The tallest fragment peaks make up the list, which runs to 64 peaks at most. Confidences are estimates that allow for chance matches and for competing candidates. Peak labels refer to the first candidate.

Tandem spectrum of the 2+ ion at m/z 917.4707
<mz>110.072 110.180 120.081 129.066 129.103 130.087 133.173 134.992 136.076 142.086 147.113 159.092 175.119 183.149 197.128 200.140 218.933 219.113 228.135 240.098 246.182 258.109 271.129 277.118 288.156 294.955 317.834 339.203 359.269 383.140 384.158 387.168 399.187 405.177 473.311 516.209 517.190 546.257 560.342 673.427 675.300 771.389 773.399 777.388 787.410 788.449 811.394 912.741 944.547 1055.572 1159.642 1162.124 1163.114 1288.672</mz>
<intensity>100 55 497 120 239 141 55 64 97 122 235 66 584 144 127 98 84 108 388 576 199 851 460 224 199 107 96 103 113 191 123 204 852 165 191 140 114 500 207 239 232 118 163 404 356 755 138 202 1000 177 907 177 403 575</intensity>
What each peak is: 944.547 is y9; 1159.642 is y11; 399.187 is b3; 258.109 is internal-EQ; 788.449 is y7; 240.098 is internal-EQ-18; 1288.672 is y12; 546.257 is b4; 120.081 is immonium F; 271.129 is b2; 228.135 is internal-NI; 129.103 is y1-18; 673.427 is y6; 147.113 is y1; 675.300 is b5; 277.118 is internal-FE; 560.342 is y5; 387.168 is internal-EQF-18; 246.182 is y2; 473.311 is y4; 1055.572 is y10-17; 405.177 is internal-EQF; 773.399 is y14-18^2; 130.087 is y1-17; 142.086 is b1; 359.269 is y3; 200.140 is internal-NI-28
Top hit: (ac)-VEQFESQGVDLSNIVK, probability 99%
Modifications: acetylation on the N-terminus
Calculated monoisotopic mass: 1832.9156 Da
Precursor error: +6.1 ppm
Explained intensity: 70%
Bond coverage: 13 of 15
Protein match: Armadillo repeat-containing protein 6 (ARMC6, Q6NXE6)
Precursor neutral mass: 1832.927 Da

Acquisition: The sample under study is from Homo sapiens. Acquired with HCD fragmentation.